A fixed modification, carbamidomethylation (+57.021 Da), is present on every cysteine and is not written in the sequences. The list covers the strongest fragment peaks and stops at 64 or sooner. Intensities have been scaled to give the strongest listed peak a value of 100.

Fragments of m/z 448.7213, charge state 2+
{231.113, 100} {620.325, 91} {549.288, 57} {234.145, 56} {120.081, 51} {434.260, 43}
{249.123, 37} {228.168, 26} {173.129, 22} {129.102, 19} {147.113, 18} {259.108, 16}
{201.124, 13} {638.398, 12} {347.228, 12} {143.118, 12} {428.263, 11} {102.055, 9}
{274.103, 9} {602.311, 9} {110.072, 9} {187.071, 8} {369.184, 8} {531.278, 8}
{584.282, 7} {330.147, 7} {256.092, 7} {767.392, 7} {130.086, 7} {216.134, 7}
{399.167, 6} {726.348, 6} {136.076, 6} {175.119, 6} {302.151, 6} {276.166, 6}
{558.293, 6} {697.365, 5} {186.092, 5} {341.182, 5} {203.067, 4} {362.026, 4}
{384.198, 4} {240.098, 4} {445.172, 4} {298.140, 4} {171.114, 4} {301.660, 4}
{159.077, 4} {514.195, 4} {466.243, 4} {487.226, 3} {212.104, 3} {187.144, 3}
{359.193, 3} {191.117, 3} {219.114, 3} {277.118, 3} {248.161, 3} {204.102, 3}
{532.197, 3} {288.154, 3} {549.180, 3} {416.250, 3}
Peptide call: EFADSISK
Match probability: 99%
Chemical formula: C39H61N9O15
Error: -0.7 ppm
Protein: A-kinase anchoring protein 4 (AKAP4, F6Y5Z4)
Position in protein: 316-323
Measured neutral mass: 895.428 Da
Order not fixed by the main ion series: none
Fragment annotation:
y(6): 620.325
y(5): 549.288
y(2): 234.145
imm F: 120.081
y(4): 434.260
a(2): 249.123
int(SI-CO): 173.129
y(1)-H2O: 129.102
y(1): 147.113
b(2)-H2O: 259.108
int(SI): 201.124
y(3): 347.228
a(1): 102.055
int(ADS): 274.103
y(6)-H2O: 602.311
int(AD): 187.071
y(5)-H2O: 531.278
b(3)-H2O: 330.147
int(ADS-H2O): 256.092
y(7): 767.392
y(1)-NH3: 130.086
y(2)-H2O: 216.134
y(6)-NH3^2: 302.151
int(DS): 203.067
y(7)^2: 384.198
b(4)-H2O: 445.172
y(6)-H2O^2: 301.660
int(AD-CO): 159.077
int(FA-CO): 191.117
int(FA): 219.114
b(2): 277.118
int(SIS): 288.154
y(4)-H2O: 416.250

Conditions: The specimen is from Equus caballus. Experimental condition: material: seminal plasma. Proteins were cut into peptides with trypsin. The peptide ions were fragmented by HCD; the mass spectrometer was Q Exactive HF.